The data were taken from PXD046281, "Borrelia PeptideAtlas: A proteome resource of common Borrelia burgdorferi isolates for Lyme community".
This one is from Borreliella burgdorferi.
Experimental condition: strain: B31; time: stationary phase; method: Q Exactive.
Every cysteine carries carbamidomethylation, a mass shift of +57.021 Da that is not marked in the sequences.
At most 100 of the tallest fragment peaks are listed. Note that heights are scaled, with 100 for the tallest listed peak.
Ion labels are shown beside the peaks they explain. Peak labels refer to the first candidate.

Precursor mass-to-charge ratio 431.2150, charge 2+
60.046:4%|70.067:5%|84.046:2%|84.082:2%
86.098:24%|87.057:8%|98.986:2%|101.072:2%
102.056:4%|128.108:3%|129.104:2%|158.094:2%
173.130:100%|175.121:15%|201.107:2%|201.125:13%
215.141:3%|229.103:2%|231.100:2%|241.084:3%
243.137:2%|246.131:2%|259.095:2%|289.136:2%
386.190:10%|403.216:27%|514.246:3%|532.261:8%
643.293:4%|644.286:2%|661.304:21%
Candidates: unassigned
Precursor neutral mass: 860.415 Da